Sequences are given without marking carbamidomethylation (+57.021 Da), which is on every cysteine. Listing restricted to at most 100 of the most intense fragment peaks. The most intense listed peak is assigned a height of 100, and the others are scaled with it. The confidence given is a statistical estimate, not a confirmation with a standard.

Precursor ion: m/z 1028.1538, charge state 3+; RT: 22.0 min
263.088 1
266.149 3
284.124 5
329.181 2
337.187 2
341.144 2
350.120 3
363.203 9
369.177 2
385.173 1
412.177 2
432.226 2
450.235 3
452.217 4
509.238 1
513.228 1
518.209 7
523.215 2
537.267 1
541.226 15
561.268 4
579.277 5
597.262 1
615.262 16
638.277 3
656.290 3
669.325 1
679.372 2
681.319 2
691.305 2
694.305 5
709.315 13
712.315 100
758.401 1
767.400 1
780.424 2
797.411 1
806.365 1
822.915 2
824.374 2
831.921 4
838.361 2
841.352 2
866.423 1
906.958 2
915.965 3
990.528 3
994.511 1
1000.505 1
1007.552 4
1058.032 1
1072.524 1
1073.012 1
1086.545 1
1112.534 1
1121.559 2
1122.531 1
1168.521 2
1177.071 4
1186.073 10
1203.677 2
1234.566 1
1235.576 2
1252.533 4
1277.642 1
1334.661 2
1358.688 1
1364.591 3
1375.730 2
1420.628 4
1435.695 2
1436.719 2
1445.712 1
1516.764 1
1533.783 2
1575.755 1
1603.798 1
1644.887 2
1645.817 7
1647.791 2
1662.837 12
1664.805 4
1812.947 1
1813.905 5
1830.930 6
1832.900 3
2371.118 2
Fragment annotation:
mz,ion
263.088,y_2
350.120,y_3
518.209,y_5
615.262,y_6
712.315,y_7
841.352,y_8
1252.533,y_13
1420.628,y_15
329.181,b_3
669.325,b_7
797.411,b_8
1007.552,b_10
1203.677,b_12
1375.730,b_14
1533.783,b_16
767.400,b_16²⁺
1662.837,b_17
831.921,b_17²⁺
1830.930,b_19
915.965,b_19²⁺
1121.559,b_24²⁺
2371.118,b_25
1186.073,b_25²⁺
597.262,y_6-H2O
694.305,y_7-H2O
369.177,b_4-NH3
537.267,b_6-NH3
990.528,b_10-NH3
1358.688,b_14-NH3
1445.712,b_15-NH3
1516.764,b_16-NH3
758.401,b_16-H2O²⁺
1645.817,b_17-NH3
822.915,b_17-H2O²⁺
1813.905,b_19-NH3
906.958,b_19-H2O²⁺
1112.534,b_24-H2O²⁺
1177.071,b_25-H2O²⁺
266.149,int(PAP)
284.124,int(PAD)
337.187,int(PAPA)
341.144,int(GPAD)
363.203,int(PPPA)
385.173,int(SAEP)
450.235,int(PPPAS)
452.217,int(PAPAD)
509.238,int(PAPADG)
541.226,int(PADGAE)
579.277,int(PPPASE)
Likeliest peptide: QVTGPADKPLPVGDSAEPAPADGAEPPPASED (prob. 90%)
Mods: none
Chemical formula: C132H204N34O51
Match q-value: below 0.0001
Source protein: Uncharacterized protein (MXAN_3716, Q1D621)
Protein's organism: Myxococcus xanthus
Order not shown by the fragments: Q1-T3, G4-D7, P9-L10, P11-V12, G13-D14, S15-A16, P18-A19, P20-A24, P28-A29, E31-D32

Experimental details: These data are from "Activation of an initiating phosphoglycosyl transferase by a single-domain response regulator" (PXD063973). This one is from Myxococcus xanthus DK 1622. The sample: strain: DK1622 background; material: cells. Proteolysis was carried out with trypsin. Instrument = Orbitrap Exploris 480; fragmentation = HCD.